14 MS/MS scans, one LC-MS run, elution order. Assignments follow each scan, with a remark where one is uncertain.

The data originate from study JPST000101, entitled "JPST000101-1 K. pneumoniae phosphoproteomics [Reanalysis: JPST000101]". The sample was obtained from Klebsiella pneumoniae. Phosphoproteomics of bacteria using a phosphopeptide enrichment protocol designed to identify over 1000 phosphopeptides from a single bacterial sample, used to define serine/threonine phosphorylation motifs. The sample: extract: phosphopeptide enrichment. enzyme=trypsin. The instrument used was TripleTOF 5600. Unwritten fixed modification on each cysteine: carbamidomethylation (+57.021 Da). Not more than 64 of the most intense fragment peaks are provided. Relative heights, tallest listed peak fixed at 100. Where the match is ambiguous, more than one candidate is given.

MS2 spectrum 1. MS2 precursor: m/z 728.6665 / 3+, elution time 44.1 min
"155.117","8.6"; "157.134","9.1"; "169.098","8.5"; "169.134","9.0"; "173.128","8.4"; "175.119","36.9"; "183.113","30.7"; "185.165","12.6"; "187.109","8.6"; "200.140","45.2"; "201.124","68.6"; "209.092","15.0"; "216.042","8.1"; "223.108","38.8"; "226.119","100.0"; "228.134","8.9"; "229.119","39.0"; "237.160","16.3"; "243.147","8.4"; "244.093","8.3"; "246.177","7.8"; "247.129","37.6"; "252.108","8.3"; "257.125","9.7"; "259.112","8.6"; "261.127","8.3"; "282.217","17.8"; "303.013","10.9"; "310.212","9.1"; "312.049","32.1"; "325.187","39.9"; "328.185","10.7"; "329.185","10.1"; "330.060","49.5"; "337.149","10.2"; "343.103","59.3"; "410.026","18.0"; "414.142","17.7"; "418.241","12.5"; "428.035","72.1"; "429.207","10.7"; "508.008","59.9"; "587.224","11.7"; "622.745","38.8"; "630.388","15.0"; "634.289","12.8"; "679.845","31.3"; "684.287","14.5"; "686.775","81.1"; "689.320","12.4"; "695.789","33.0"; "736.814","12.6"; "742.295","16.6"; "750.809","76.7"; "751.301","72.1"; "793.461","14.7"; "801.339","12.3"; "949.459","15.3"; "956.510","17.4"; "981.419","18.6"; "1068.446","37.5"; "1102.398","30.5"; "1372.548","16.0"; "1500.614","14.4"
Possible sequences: {"VY(ph)AGNEHNHAAQQPQVLDI": "90%"}
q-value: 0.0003
Protein's organism: Klebsiella pneumoniae
Fragment ions:
216.042: imm. Y(ph)
229.119: y2-18
247.129: y2
325.187: PQV internal
328.185: VLD internal
343.103: b2
414.142: b3
587.224: b10^2
622.745: b11^2
686.775: b12^2
742.295: b13-17^2
750.809: b13^2
1102.398: b9
1372.548: b12
1500.614: b13

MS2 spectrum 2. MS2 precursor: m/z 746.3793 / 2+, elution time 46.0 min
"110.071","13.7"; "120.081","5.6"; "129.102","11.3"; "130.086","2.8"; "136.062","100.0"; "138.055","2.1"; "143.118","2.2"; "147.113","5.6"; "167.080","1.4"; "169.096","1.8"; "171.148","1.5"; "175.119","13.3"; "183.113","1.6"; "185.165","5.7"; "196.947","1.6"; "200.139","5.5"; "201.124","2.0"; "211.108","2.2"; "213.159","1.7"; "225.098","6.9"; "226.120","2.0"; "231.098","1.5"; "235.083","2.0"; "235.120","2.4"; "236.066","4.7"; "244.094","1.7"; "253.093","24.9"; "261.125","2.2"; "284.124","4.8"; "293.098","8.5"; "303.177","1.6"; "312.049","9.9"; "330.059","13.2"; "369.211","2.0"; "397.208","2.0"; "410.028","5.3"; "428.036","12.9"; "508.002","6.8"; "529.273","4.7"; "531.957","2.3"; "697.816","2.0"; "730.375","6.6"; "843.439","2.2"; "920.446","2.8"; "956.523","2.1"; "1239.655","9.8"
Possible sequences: {"DHPADILPTELDR": "90%"}
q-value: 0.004
Fragment ions:
110.071: imm. H
175.119: y1
225.098: a2
235.083: b2-18
253.093: b2
284.124: PAD internal
397.208: PADI internal
730.375: y6
1239.655: y11

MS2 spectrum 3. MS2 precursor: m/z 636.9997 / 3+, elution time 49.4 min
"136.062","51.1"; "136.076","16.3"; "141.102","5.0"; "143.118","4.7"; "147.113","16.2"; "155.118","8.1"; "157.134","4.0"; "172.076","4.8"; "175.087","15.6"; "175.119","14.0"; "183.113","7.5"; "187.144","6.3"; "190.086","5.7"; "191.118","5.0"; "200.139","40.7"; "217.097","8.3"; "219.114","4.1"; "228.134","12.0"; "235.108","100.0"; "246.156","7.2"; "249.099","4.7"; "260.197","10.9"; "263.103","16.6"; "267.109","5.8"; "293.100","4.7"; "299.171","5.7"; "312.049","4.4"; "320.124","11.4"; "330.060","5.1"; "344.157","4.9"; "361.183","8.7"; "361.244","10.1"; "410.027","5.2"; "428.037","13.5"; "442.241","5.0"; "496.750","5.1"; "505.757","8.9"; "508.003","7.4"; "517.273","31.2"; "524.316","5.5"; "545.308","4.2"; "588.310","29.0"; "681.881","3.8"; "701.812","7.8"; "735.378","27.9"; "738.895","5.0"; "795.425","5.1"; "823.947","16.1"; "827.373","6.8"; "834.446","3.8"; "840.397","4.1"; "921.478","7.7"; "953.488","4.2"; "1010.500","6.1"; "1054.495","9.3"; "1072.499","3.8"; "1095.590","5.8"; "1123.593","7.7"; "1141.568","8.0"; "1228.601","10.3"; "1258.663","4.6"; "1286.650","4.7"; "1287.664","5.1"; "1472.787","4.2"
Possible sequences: {"DFGIDRPQQNTLYTLK": "90%"}
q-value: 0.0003
Protein's organism: Klebsiella pneumoniae
Fragment ions:
136.076: imm. Y
147.113: y1
235.108: a2
260.197: y2
263.103: b2
320.124: b3
344.157: b6-17^2
361.244: y3
442.241: GIDR internal
738.895: y12^2
823.947: y14^2

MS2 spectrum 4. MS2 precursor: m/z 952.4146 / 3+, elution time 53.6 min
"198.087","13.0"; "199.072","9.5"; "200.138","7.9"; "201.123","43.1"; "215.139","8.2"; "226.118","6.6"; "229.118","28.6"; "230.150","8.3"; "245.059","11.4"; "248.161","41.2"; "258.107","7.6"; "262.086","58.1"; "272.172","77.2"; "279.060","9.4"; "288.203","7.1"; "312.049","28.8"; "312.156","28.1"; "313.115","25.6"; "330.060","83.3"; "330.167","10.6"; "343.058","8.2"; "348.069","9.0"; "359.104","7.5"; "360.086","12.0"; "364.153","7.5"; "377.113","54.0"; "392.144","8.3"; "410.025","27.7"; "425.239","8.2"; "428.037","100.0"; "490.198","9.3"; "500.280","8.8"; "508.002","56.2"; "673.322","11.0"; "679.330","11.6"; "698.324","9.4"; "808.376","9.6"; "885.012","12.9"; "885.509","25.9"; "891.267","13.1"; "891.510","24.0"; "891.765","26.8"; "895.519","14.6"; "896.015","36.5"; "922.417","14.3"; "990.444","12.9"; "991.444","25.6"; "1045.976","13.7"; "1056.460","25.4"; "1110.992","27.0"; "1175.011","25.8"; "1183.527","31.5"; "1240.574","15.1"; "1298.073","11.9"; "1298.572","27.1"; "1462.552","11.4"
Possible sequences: {"NM(ox)DLEQECEQLREELNETNSETK": "90%"}
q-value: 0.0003
Protein's organism: Klebsiella pneumoniae
Fragment ions:
198.087: b2-64
230.150: y2-18
245.059: b2-17
248.161: y2
262.086: b2
313.115: b3-64
359.104: b3-18
360.086: b3-17
377.113: b3
490.198: b4
679.330: y6
808.376: y7
922.417: y8
990.444: y16^2
1045.976: y17-18^2
1175.011: y19-17^2
1183.527: y19^2

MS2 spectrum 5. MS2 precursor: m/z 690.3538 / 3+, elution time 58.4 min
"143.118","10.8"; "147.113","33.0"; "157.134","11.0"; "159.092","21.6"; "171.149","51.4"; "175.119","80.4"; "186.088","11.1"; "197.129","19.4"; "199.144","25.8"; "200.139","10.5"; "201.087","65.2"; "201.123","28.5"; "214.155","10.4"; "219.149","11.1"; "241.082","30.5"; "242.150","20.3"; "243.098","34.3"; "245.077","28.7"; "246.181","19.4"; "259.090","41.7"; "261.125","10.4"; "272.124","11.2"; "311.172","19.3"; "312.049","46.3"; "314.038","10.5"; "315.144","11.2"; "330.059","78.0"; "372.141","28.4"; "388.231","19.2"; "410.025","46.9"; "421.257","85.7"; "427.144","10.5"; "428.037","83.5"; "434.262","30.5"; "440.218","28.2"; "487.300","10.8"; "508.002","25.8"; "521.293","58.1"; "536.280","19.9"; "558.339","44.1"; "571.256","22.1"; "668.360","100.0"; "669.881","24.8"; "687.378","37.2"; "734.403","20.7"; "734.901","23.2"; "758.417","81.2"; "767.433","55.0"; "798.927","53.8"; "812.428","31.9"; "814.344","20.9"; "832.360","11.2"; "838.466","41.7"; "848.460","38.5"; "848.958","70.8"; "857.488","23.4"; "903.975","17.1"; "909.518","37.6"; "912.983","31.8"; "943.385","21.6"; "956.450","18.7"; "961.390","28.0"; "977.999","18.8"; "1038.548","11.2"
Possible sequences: {"VVWQGEAADAGQVAEAVAAAR": "90%"}
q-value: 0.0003
Protein's organism: Klebsiella pneumoniae
Fragment ions:
159.092: imm. W
171.149: a2
175.119: y1
199.144: b2
388.231: y4
487.300: y5
558.339: y6
687.378: y7
758.417: y8
857.488: y9
956.450: b9
Probable co-eluting peptide: QISQMEDEAEAAVFSSTVK, charge 3, m/z 690.66; its peaks: y1 147.113, b2 242.150, y2 246.181, y4 434.262, y5 521.293, y6 668.360, y7 767.433, y8 838.466, b8 961.390, y10 1038.548

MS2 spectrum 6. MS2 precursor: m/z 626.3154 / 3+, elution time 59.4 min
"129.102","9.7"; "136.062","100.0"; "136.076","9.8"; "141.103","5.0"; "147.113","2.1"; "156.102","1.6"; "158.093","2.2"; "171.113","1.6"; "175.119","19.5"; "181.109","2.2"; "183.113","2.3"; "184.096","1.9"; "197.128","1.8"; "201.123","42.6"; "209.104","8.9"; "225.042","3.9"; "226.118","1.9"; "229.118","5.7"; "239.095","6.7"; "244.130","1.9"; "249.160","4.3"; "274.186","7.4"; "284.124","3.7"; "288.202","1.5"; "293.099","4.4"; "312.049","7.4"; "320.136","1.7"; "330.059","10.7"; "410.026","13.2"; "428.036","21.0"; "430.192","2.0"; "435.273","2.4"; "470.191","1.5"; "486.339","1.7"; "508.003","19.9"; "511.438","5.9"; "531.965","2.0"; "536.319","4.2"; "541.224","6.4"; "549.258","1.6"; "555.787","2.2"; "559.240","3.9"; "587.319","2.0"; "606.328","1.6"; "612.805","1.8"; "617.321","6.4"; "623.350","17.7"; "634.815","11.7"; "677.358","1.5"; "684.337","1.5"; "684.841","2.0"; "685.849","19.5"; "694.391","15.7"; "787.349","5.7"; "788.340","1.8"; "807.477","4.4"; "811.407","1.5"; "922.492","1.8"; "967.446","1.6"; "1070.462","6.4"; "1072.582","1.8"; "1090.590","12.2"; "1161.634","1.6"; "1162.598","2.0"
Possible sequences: {"DIEDDKAPADLASTFLR": "99%"}
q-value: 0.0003
Protein's organism: Klebsiella pneumoniae
Fragment ions:
158.093: y1-17
175.119: y1
201.123: a2
229.118: b2
284.124: PAD internal
288.202: y2
430.192: DDKA internal
435.273: y3
536.319: y4
606.328: y5-17
623.350: y5
677.358: y6-17
694.391: y6
787.349: b7
807.477: y7
922.492: y8
1070.462: b10
1072.582: y10-18
1090.590: y10
1161.634: y11

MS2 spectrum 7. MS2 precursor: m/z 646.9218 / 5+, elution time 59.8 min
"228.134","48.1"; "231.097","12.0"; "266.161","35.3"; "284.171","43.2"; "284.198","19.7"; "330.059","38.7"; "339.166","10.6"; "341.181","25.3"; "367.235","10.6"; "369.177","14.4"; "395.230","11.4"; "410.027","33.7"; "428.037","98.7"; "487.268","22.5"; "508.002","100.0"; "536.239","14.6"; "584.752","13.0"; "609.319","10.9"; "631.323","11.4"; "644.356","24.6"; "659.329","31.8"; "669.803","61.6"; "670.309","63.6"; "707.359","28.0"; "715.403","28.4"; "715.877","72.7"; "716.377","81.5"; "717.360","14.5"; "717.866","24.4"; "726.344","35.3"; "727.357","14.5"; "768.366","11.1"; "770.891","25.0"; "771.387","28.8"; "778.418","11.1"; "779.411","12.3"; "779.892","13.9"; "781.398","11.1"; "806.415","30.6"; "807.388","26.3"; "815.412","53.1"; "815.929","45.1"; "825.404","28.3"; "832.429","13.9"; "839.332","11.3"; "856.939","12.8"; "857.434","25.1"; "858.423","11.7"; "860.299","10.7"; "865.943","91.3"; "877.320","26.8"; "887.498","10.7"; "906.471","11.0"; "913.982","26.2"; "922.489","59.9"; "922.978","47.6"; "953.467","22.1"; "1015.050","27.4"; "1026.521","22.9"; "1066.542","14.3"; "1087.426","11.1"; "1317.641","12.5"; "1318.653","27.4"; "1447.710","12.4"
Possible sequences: {"GENDSGSTEVQVALLTAQINHLQGHFAEHK": "90%"}
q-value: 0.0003
Protein's organism: Klebsiella pneumoniae
Fragment ions:
266.161: y2-18
284.171: y2
284.198: VAL internal
631.323: y5
659.329: y11^2
707.359: y12-17^2
715.877: y12^2
716.377: y12^2+i
768.366: y6
770.891: y13-18^2
771.387: y13-17^2
779.892: y13^2
806.415: y14-18^2
807.388: y7-18
815.412: y14^2
825.404: y7
856.939: y15-18^2
857.434: y15-17^2
860.299: b9-17
865.943: y15^2
877.320: b9
913.982: y16-17^2
922.489: y16^2
953.467: y8
1066.542: y9
1087.426: b11-17
1317.641: y11

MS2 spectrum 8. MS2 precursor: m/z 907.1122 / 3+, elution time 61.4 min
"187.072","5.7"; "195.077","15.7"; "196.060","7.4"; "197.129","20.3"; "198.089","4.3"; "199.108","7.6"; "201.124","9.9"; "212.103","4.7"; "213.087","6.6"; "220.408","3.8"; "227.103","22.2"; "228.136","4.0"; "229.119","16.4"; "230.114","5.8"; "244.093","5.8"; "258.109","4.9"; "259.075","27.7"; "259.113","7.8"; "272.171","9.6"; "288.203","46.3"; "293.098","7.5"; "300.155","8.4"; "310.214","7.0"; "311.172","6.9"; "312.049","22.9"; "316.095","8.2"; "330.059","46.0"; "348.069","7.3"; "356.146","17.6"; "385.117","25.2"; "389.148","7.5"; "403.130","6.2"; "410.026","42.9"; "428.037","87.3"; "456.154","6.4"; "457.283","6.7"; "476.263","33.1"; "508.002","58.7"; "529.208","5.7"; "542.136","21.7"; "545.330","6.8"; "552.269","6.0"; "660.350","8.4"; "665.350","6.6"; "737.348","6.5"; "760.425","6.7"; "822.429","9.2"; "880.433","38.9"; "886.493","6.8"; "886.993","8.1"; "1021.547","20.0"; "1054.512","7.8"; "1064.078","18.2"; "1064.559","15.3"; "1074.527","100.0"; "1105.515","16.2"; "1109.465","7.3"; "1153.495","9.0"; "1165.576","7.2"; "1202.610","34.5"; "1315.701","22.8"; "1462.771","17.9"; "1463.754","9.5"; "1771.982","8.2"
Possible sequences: {"EM(ox)GSATPEEPVLFIKPETALCDLR": "90%"}
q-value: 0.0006
Fragment ions:
213.087: b2-64
259.075: b2-18
288.203: y2
310.214: PVL internal
316.095: b3-18
356.146: PEE internal
389.148: LCD internal
403.130: b4-18
457.283: PVLF internal
552.269: PEEPV internal
665.350: PEEPVL internal
886.493: y15^2
886.993: y15^2+i
1074.527: y9
1202.610: y10
1315.701: y11
1462.771: y12
1771.982: y15

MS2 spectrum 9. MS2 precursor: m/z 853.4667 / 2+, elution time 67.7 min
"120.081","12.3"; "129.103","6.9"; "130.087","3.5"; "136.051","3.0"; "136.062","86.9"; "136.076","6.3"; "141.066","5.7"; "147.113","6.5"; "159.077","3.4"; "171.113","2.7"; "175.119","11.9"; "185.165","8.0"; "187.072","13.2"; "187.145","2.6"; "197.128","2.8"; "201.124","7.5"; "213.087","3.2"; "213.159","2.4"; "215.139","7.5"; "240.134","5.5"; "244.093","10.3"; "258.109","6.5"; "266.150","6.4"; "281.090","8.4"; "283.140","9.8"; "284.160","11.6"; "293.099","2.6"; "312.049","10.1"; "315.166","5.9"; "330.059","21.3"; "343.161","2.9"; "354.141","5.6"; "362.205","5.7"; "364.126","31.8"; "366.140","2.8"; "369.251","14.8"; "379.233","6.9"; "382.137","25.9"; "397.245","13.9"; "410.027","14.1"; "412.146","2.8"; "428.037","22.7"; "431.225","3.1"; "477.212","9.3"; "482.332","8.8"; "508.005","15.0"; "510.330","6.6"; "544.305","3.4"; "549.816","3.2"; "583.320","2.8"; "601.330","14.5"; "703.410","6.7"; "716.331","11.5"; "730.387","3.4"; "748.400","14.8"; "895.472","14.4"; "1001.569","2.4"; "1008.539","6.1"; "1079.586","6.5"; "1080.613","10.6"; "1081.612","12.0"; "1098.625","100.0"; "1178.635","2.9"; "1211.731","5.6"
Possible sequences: {"S(ph)LTLIPGQLSLSQLR": "80%", "SLT(ph)LIPGQLSLSQLR": "20%"}
Positional isomers that this scan does not fully resolve.
Protein's organism: Klebsiella pneumoniae
Fragment ions (first sequence):
175.119: y1
281.090: b2
283.140: PGQ internal
284.160: b3-98
354.141: a3
364.126: b3-18
382.137: b3
397.245: b4-98
477.212: b4-18
510.330: b5-98
549.816: y10^2
703.410: y6
1001.569: y9
1080.613: y10-18
1081.612: y10-18+i
1098.625: y10

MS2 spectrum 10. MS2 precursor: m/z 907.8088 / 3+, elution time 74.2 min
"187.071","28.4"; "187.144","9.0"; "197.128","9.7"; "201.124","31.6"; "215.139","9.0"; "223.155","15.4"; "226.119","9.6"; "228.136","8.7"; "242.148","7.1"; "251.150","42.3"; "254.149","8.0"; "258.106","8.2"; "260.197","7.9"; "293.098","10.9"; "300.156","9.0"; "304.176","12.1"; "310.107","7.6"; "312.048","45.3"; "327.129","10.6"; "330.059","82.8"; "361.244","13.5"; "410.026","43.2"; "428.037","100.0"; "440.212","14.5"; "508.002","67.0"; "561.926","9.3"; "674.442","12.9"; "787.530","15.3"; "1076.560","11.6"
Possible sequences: {"GEISAIQEVERDYGCQVISIITLK": "90%"}
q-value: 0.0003
Protein's organism: Klebsiella pneumoniae
Fragment ions:
187.071: b2
260.197: y2
300.156: b3
361.244: y3
440.212: b5-18
674.442: y6
787.530: y7

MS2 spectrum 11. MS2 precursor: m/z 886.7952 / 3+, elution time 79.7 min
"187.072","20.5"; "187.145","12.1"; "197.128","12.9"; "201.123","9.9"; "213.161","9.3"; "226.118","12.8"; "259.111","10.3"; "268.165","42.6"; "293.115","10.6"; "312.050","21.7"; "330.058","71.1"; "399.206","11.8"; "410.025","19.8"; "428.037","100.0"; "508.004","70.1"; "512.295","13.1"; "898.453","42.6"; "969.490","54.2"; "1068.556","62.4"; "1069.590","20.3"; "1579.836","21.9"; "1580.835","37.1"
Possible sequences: {"EGLQFYEVIPVAMIVAGTQAATGHR": "60%", "something unlisted": "40%"}
Fragment ions:
187.072: b2
268.165: PVA internal
399.206: PVAM internal
512.295: PVAMI internal
898.453: y9
969.490: y10
1068.556: y11
1579.836: y16
1580.835: y16+i

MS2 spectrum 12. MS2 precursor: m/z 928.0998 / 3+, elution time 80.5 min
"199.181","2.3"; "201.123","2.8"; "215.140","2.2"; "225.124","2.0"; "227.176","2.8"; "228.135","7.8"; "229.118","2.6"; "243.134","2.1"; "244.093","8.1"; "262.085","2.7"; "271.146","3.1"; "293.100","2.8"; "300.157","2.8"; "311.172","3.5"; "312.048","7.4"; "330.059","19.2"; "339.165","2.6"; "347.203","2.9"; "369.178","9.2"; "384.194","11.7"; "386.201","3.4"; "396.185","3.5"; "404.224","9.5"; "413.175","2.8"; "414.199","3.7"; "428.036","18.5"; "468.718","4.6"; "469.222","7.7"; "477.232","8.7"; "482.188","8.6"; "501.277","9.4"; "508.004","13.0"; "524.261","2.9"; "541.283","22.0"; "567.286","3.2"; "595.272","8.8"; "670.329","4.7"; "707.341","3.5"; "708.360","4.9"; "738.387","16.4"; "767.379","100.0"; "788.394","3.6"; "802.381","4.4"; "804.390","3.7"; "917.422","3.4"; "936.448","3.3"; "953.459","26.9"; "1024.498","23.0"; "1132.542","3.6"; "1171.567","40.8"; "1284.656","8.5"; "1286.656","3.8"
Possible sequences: {"LGGGELNFSS(ph)DIDLIFAWPEHGATR": "50%", "LGGGELNFS(ph)SDIDLIFAWPEHGATR": "45%"}
Positional isomers that this scan does not fully resolve.
Protein's organism: Klebsiella pneumoniae
Fragment ions (first sequence):
199.181: LI-28 internal
201.123: DI-28 internal
215.140: EL-28 internal
225.124: EL-18 internal
227.176: LI internal
228.135: b3
229.118: DI internal
243.134: EL internal
244.093: GGE internal
271.146: y5^2
300.157: GEL internal
347.203: y3
384.194: y7^2
386.201: a5
396.185: b5-18
404.224: y4
414.199: b5
468.718: y8-17^2
477.232: y8^2
524.261: y5-17
541.283: y5
670.329: y6
767.379: y7
788.394: b8
953.459: y8
1024.498: y9
1171.567: y10
1284.656: y11

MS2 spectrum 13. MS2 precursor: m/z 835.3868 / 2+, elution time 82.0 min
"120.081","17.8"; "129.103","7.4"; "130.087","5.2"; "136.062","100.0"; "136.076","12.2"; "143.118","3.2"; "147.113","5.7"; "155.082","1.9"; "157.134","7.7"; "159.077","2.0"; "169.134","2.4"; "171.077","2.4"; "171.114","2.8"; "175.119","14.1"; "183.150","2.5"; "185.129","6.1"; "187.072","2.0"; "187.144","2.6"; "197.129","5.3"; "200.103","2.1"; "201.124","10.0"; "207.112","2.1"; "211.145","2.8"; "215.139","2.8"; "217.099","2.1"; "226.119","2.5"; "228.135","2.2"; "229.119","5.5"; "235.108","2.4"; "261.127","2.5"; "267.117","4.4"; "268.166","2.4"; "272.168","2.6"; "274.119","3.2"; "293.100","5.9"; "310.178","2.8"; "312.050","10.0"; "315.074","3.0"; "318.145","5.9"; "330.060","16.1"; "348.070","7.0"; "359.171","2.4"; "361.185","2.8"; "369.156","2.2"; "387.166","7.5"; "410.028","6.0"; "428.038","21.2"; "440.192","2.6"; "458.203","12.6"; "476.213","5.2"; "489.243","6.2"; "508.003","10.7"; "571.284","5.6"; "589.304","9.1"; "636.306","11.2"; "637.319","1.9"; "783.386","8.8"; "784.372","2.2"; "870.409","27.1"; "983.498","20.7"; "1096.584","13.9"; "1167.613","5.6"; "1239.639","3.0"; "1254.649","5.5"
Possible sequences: {"S(ph)FTSALLSFFQGER": "75%", "SFT(ph)SALLSFFQGER": "20%"}
Positional isomers that this scan does not fully resolve.
Fragment ions (first sequence):
120.081: imm. F
175.119: y1
217.099: b2-98
315.074: b2
318.145: b3-98
361.185: y3
476.213: b5-98
489.243: y4
589.304: b6-98
636.306: y5
783.386: y6
870.409: y7
983.498: y8
1096.584: y9
1167.613: y10
1254.649: y11

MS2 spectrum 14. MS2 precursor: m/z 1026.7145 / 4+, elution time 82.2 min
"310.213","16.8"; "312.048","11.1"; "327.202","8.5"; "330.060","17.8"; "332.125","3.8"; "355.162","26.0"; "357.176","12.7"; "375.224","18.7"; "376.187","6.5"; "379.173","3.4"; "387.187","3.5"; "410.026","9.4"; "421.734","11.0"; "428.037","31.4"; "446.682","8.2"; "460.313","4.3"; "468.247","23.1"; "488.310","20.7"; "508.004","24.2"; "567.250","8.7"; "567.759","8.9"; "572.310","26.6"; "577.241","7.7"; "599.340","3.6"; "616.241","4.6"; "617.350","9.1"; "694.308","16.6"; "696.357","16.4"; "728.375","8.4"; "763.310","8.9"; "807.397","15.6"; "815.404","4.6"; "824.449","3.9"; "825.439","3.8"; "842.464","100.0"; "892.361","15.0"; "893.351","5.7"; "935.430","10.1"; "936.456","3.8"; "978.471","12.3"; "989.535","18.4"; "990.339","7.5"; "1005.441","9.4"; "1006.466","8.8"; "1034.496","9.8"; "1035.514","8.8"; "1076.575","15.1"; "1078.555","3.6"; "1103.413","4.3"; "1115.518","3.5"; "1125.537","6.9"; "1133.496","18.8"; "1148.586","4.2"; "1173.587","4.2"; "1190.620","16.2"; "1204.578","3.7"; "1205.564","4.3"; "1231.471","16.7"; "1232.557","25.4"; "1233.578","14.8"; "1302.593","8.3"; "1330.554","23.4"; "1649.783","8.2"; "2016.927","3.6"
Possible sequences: {"DT(ph)PSGHWEIAGVPVLFDWGYFSDQENSFPQELLDK": "60%", "DTPS(ph)GHWEIAGVPVLFDWGYFSDQENSFPQELLDK": "30%"}
Positional isomers that this scan does not fully resolve.
Protein's organism: Klebsiella pneumoniae
Fragment ions (first sequence):
310.213: PVL internal
355.162: PQE internal
375.224: y3
376.187: LFD internal
379.173: PSGH internal
421.734: y7^2
446.682: b8-98^2
468.247: PQEL internal
488.310: y4
567.250: b11-98^2
572.310: PVLFD internal
577.241: b6-98
599.340: y5-18
616.241: b11^2
617.350: y5
696.357: PQELLD internal
728.375: y6-17
763.310: b7-98
824.449: y7-18
825.439: y7-17
842.464: y7
892.361: b8-98
989.535: y8
990.339: b8
1005.441: b9-98
1076.575: y9
1103.413: b9
1133.496: b11-98
1173.587: y10-17
1190.620: y10
1231.471: b11
1232.557: b12-98
1330.554: b12
1649.783: y14
2016.927: y17